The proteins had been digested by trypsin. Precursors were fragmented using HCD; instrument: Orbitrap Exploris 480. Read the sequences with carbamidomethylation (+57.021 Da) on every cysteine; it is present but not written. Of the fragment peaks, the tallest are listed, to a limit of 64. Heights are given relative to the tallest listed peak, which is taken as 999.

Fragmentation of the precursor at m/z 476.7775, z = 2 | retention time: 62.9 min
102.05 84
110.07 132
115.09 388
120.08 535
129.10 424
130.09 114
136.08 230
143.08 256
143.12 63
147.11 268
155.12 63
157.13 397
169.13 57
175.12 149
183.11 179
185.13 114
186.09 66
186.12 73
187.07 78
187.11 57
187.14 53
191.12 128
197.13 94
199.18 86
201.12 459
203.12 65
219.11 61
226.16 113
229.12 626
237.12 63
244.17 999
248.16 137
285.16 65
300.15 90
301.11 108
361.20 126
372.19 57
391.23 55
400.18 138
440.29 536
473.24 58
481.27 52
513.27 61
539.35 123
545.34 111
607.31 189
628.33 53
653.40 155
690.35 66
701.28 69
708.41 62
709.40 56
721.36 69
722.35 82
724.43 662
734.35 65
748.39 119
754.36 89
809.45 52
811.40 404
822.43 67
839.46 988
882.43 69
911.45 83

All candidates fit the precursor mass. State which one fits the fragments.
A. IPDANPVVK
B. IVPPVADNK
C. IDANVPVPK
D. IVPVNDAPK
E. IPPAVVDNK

Best fit: C

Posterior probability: 99%
Fragment assignments:
y1-H2O: 129.10
y1-NH3: 130.09
y1: 147.11
int. VP-CO: 169.13
int. AN: 186.09
int. DA: 187.07
int. VP: 197.13
a2: 201.12
y2-H2O: 226.16
b2: 229.12
y2: 244.17
int. ANV: 285.16
b3: 300.15
int. DAN: 301.11
int. DANV: 400.18
y4: 440.29
b5: 513.27
y5: 539.35
y6: 653.40
y7: 724.43
y8-NH3: 822.43
y8: 839.46
Probably co-isolated: AAGFSEFPK (2+), giving b2 143.08, y3 391.23, y5 607.31, y7 811.40, y8 882.43